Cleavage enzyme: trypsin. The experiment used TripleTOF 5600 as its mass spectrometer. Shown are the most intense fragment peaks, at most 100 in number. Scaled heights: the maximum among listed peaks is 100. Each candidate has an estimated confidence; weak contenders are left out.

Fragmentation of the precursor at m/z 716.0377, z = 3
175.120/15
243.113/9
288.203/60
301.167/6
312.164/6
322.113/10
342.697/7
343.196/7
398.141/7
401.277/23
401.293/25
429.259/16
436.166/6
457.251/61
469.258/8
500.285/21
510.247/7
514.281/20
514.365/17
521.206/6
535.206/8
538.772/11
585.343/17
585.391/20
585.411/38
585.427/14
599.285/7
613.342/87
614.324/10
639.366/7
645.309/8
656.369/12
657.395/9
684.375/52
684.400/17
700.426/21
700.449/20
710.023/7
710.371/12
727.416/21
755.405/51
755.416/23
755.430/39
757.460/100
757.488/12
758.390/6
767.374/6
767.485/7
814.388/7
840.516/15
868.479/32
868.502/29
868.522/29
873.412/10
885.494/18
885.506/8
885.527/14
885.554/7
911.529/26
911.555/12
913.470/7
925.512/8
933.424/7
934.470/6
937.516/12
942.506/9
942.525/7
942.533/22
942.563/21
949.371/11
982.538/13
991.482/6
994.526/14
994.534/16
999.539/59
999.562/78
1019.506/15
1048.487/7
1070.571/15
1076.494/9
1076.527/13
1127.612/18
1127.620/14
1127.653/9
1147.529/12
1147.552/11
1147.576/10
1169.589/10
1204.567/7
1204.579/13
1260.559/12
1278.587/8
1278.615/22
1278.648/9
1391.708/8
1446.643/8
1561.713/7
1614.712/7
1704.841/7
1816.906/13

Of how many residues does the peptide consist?
The peptide has 23 residues.

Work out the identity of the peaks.
y1 175.12; int(GGQ) 243.11; y2 288.20; b3 301.17; int(LC[Trioxidation]G) 322.11; b8++ 342.70; y3 401.29; a5 429.26; b5 457.25; y10++ 500.29; b11++ 510.25; b6 514.28; y4 514.37; b12++ 538.77; a7 585.34; y5 585.41; b7 613.34; b8 684.38; y6 700.43; precursor-H2O+++ 710.02; precursor-NH3+++ 710.37; a9 727.42; b9 755.42; y7 757.46; y16-H2O++ 758.39; y16++ 767.37; a10 840.52; y8-NH3 868.48; b10 868.50; b20++ 873.41; y8 885.51; y9-NH3 925.51; y9 942.53; y10-NH3 982.54; y10 999.56; b11 1019.51; y11 1070.57; b12 1076.53; y12 1127.62; b13 1147.55; b14 1204.58; y13-H2O 1260.56; y13 1278.62; y14 1391.71; b17 1446.64; b18 1561.71; b19-H2O 1614.71

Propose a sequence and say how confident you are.
RGSGVGVAALC[Trioxidation]GAGGQGDALILR 0.90

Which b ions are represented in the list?
b3, b5, b6, b7, b8, b9, b10, b11, b12, b13, b14, b17, b18 and b20.

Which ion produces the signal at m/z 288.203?
Peak at m/z 288.203, assigned y2: the last 2 residues (LR), charge 1+.